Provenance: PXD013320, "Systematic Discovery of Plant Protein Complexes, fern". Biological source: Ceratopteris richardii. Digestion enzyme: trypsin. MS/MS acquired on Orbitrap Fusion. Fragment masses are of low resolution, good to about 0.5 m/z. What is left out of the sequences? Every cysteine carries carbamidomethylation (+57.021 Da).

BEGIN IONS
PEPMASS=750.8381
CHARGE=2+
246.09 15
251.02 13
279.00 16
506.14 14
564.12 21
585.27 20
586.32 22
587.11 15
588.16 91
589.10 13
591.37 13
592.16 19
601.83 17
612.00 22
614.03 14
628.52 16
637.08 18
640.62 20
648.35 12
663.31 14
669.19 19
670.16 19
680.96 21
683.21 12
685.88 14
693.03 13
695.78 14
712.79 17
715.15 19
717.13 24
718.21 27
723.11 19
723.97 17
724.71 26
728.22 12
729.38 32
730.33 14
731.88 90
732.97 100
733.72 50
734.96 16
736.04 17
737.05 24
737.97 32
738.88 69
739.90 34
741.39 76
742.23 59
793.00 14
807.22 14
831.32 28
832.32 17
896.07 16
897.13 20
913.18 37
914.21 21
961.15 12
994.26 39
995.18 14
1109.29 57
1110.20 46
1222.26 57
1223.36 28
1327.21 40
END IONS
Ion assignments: 588.16 -> y_5 | 717.13 -> y_6 | 831.32 -> y_7 | 994.26 -> y_8 | 1109.29 -> y_9 | 1222.26 -> y_10 | 279.00 -> b_2 | 670.16 -> b_5 | 913.18 -> b_7 | 251.02 -> a_2 | 741.39 -> precursor-H2O^2 | 589.10 -> y_5 isotope | 832.32 -> y_7 isotope | 914.21 -> b_7 isotope | 995.18 -> y_8 isotope | 1110.20 -> y_9 isotope | 1223.36 -> y_10 isotope
Putative IDs:
#1 MFIDYNEPQTDK, 0.99
Monoisotopic mass: 1499.6602 Da
Explained intensity: 34%
Protein: Aconitate hydratase (KP509_10G044400, A0A8T2TYH3)
Species: Ceratopteris richardii
Neutral mass: 1499.662 Da